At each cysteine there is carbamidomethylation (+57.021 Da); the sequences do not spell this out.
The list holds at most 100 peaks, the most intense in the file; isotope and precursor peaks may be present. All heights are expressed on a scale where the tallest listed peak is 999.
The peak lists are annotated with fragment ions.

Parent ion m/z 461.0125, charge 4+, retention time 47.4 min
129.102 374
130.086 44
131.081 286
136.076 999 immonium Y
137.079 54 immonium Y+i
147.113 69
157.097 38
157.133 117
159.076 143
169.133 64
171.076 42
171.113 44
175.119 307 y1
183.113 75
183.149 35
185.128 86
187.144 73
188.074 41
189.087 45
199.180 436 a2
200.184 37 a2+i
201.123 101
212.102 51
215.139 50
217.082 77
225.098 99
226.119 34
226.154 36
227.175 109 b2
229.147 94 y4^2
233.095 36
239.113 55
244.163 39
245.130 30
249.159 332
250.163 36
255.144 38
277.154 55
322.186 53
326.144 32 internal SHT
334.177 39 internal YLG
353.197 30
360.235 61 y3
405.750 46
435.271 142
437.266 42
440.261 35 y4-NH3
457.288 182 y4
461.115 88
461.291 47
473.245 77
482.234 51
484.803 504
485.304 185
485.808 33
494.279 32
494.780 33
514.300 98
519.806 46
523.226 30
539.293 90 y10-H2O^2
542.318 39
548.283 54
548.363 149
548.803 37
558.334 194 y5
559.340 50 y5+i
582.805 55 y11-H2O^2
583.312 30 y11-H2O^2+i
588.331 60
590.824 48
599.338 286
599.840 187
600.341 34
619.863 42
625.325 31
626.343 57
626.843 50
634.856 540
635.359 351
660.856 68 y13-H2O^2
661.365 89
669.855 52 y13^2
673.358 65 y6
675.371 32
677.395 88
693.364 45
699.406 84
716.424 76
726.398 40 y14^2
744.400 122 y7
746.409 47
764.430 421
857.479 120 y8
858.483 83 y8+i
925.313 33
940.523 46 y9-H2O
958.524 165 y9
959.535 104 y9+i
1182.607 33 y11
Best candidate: LIYLGVSHTLADTPGKR (99%)
Modified residues: none
Chemical formula: C83H137N23O24
Calculated mass: 1840.0207 Da
Matched intensity: 34%
Backbone bonds with an ion: 12 of 16
Observed mass: 1840.021 Da

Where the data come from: Enzyme used for proteolysis: trypsin. The instrument in this experiment was Q Exactive; ions were fragmented by HCD.